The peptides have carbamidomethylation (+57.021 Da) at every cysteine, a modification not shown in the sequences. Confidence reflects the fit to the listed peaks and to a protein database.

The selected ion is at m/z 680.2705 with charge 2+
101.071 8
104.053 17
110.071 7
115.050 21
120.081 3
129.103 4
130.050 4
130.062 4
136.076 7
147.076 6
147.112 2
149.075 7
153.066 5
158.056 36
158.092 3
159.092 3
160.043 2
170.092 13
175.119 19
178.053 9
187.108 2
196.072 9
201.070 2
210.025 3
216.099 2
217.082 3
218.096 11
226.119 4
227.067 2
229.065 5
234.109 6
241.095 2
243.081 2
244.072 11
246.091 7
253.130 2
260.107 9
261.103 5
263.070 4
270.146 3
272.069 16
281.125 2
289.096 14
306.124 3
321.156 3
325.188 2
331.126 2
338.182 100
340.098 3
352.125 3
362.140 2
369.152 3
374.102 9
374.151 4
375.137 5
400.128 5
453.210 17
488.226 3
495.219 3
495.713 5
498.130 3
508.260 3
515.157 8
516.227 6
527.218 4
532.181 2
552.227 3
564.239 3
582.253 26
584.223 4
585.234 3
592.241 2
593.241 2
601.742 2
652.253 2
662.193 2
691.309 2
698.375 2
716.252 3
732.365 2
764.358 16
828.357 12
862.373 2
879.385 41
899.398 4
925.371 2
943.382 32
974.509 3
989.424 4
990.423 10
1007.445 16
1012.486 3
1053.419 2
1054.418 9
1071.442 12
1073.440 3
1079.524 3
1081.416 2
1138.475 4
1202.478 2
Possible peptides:
1. [+43.0058]-NMQDM[+15.9949]VEDYR, moderate, 70%
Observed mass: 1358.526 Da
Assignments: 101.07 Imm-Q, 104.05 Imm-M, 130.06 a1, 136.08 Imm-Y, 158.06 b1, 158.09 y1-NH3, 175.12 y1, 260.11 int MQ, 261.10 a2, 263.07 int DM[+15.9949], 272.07 b2-NH3, 289.10 b2, 321.16 y2-NH3, 338.18 y2, 362.14 int DM[+15.9949]V, 400.13 b3-NH3, 453.21 y3, 515.16 b4-NH3, 527.22 y8-H2O++, 532.18 b4, 564.24 y4-H2O, 582.25 y4, 601.74 y9++, 662.19 b5-NH3, 764.36 y6-CH4SO, 828.36 y6, 879.39 y7-CH4SO, 925.37 y7-H2O, 943.38 y7, 1007.45 y8-CH4SO, 1054.42 y8-NH3, 1071.44 y8, 1202.48 y9

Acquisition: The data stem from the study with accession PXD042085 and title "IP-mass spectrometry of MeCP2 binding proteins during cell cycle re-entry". Sampled organism(s): Mus musculus. Proteins were cut into peptides with trypsin. MS instrument: Q Exactive.